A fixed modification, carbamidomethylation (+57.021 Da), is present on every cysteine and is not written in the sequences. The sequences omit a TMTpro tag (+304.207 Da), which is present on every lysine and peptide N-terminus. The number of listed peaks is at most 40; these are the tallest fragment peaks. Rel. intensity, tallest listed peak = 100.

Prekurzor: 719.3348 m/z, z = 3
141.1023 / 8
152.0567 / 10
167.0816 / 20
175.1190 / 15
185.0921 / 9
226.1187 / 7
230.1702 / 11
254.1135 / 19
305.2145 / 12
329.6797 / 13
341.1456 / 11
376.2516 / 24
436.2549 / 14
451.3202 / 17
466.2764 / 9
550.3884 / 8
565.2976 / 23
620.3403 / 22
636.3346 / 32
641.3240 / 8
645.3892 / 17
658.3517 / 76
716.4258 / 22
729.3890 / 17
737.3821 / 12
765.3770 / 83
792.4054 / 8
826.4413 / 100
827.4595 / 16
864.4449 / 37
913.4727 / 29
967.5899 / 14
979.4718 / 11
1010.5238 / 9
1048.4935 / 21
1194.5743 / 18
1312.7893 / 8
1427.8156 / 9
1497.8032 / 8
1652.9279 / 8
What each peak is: 175.1190 [y1 +R]; 658.3517 [y6]; 329.6797 [y6 2+]; 729.3890 [y7 +A]; 826.4413 [y8 +P]; 913.4727 [y9 +S]; 1010.5238 [y10 +P]; 436.2549 [b1 +M]; 565.2976 [b2 +E]; 636.3346 [b3 +A]; 765.3770 [b4 +E]; 864.4449 [b5 +V]; 979.4718 [b6 +D]; 641.3240 [y6-NH3]; 1194.5743 [y12-H3PO4]; 1048.4935 [b7-H3PO4]; 737.3821 [a4]; 167.0816 [internal PS-H2O]; 185.0921 [internal PS]; 305.2145 [tag ion]
Likeliest peptide: MEAEVDS[Phospho]PSPAPSLGER 0.99
Chemical formula: C81[13C]7H144N21[15N]2O35PS; Precursor error: -0.2 ppm; Intensity explained: 69%; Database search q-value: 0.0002; From protein: Chromodomain helicase DNA binding protein 3 (Chd3, B1AR17); Observed mass: 2154.983 Da; Order not fixed by the main ion series: P12-E16

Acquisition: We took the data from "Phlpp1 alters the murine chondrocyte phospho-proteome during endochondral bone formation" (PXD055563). Derived from Mus musculus. Recorded for this sample: material: chondrocytes; extract: phosphopeptide enriched (Fe-NTA); fraction: 06. Cleavage enzyme: trypsin. Note that the instrument was Orbitrap Fusion Lumos.